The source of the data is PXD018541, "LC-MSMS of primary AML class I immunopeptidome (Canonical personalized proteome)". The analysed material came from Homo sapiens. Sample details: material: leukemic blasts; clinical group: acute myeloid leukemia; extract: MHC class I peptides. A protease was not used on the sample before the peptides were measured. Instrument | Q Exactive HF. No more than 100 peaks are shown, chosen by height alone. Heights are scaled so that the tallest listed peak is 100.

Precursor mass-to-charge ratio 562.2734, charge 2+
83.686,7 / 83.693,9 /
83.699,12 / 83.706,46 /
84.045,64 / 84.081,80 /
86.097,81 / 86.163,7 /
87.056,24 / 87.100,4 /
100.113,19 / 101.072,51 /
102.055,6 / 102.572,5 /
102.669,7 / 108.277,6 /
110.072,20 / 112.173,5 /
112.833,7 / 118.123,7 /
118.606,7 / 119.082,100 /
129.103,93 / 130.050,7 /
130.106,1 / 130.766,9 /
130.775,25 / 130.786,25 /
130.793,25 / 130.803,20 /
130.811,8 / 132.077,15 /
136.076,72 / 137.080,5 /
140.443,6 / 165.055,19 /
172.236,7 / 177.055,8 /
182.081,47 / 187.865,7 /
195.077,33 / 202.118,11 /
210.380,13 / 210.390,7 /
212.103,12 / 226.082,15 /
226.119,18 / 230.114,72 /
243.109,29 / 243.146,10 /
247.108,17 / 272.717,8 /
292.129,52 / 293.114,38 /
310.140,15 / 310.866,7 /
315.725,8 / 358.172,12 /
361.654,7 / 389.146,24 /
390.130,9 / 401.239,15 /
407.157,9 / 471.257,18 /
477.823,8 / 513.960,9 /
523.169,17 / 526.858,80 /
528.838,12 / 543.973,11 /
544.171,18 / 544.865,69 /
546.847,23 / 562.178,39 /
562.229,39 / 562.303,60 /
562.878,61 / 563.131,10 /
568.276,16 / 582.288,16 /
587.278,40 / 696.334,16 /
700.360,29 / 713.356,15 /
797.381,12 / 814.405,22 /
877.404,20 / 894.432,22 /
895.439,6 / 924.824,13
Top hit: TQNKDINQY (0.99)
Theoretical neutral mass: 1122.5306 Da | Precursor error: +1.5 ppm | Measured neutral mass: 1122.532 Da
Ions assigned: 86.10 imm(L/I); 84.08 imm(K-NH3); 136.08 imm(Y); 230.11 b2; 84.05 imm(Q-NH3); 292.13 y2-H2O; 101.07 imm(Q); 182.08 y1; 587.28 b5; 293.11 y2-NH3; 700.36 b6; 87.06 imm(N); 894.43 y7; 814.41 b7; 877.40 y7-NH3; 471.26 int. NKDI; 310.14 y2; 797.38 b7-NH3; 212.10 b2-H2O; 358.17 int. NKD; 202.12 a2; 407.16 y3-NH3; 895.44 y7 M+1; 137.08 imm(Y) M+1; 87.10 imm(L/I) M+1